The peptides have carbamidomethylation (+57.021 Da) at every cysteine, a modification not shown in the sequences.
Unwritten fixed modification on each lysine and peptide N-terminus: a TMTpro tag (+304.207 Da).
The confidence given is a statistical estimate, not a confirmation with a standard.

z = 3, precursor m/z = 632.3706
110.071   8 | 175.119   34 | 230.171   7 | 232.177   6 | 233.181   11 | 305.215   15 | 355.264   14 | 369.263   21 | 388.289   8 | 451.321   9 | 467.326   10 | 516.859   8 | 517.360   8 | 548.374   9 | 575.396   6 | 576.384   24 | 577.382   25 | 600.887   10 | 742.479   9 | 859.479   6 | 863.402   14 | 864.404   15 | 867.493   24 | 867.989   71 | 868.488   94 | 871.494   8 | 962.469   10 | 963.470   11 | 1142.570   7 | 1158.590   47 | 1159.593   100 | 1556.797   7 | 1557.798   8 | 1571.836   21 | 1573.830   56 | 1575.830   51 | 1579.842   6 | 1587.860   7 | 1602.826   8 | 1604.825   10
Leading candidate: KPVVGQCTIER, probability 90%
Molecular formula: C70[13C]14H145N19[15N]4O23S
Theoretical neutral mass: 1894.0955 Da
Precursor error: -2.9 ppm
Share of listed intensity explained: 24%
Bonds covered: 4 of 10
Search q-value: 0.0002
Organism: Homo sapiens
Measured neutral mass: 1894.090 Da
Order not shown by the fragments: P2-V3, G5-E10
Peak identities: y(10) at 1158.590, y(1) at 175.119, b(1)++ at 369.263, whole tag at 305.215, y(7) isotope at 864.404, y(7) at 863.402, y(8) isotope at 963.470, y(8) at 962.469, b(6)-NH3++ at 600.887, b(3)++ at 467.326, b(4)++ isotope at 517.360, b(4)++ at 516.859

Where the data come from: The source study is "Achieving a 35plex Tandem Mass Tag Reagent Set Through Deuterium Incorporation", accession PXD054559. The sample was taken from Homo sapiens. Recorded for this sample: material: cells. The protein sample was treated with trypsin for digestion. Fragmentation type: HCD.